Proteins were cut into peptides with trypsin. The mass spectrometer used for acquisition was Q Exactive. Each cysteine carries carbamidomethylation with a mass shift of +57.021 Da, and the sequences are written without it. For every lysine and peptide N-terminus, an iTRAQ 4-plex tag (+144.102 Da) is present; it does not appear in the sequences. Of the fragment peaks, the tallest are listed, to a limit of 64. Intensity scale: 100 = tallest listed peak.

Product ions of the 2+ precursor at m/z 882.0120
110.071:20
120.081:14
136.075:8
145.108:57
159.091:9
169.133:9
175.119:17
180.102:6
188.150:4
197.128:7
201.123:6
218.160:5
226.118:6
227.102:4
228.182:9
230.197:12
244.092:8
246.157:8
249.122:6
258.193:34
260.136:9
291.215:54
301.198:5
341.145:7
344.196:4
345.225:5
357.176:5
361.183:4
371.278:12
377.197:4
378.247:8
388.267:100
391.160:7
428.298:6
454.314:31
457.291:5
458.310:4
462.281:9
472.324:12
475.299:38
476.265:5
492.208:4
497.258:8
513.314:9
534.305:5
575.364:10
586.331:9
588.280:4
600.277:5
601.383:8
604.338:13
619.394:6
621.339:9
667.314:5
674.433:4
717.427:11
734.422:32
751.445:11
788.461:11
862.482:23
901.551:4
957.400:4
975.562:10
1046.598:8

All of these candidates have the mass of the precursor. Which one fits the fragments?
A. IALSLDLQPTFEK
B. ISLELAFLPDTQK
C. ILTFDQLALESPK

Pick C, ILTFDQLALESPK. Matched b and y ions by option: 2 for A, 4 for B and 15 for C.

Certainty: 99%
What each peak is: 388.267 [y2], 145.108 [cleaved tag], 291.215 [y1], 475.299 [y3], 258.193 [b1], 734.422 [b5], 454.314 [b3-H2O], 862.482 [b6], 120.081 [imm(F)], 604.338 [y4], 230.197 [a1], 472.324 [b3], 371.278 [b2], 788.461 [y6], 717.427 [y5], 975.562 [b7], 586.331 [y4-H2O], 1046.598 [b8], 244.092 [internal-DQ], 601.383 [b4-H2O], 391.160 [internal-FDQ], 619.394 [b4], 249.122 [internal-TF], 457.291 [y3-H2O], 357.176 [internal-DQL], 901.551 [y7], 492.208 [internal-TFDQ]